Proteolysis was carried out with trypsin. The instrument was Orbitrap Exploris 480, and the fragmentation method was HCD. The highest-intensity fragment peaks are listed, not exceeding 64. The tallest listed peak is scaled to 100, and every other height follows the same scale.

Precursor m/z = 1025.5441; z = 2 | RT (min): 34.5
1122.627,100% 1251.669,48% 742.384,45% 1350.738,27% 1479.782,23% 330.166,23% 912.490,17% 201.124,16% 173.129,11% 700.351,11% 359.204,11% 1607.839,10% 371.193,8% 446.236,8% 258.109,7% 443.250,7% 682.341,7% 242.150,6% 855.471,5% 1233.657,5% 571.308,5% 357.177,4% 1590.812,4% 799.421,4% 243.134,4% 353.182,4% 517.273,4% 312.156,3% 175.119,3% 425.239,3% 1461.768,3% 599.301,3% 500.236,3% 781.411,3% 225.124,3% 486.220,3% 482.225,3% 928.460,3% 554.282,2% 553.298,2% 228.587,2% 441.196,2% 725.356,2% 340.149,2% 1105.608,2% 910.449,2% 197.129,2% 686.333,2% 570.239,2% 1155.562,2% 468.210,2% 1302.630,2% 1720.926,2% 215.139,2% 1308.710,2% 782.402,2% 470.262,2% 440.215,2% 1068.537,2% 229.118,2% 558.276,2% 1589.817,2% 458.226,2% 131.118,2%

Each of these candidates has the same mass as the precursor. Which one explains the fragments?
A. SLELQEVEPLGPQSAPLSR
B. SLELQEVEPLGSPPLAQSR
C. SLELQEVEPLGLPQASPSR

The answer is SLELQEVEPLGLPQASPSR, option C.

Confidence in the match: 99%
Fragment assignments: 175.119 y1 | 359.204 y3 | 446.236 y4 | 517.273 y5 | 742.384 y7 | 855.471 y8 | 912.490 y9 | 1122.627 y11 | 1251.669 y12 | 1350.738 y13 | 1479.782 y14 | 1607.839 y15 | 1720.926 y16 | 201.124 b2 | 330.166 b3 | 443.250 b4 | 571.308 b5 | 700.351 b6 | 799.421 b7 | 928.460 b8 | 1308.710 b12 | 725.356 y7-NH3 | 1105.608 y11-NH3 | 1233.657 y12-H2O | 1461.768 y14-H2O | 1589.817 y15-H2O | 1590.812 y15-NH3 | 312.156 b3-H2O | 425.239 b4-H2O | 553.298 b5-H2O | 554.282 b5-NH3 | 682.341 b6-H2O | 781.411 b7-H2O | 910.449 b8-H2O | 173.129 a2 | 215.139 int LE-CO | 225.124 int LE-H2O | 229.118 int EV | 242.150 int LQ | 243.134 int LE | 258.109 int QE | 353.182 int ELQ-H2O | 357.177 int QEV | 371.193 int ELQ | 470.262 int LQEV | 486.220 int QEVE | 500.236 int ELQE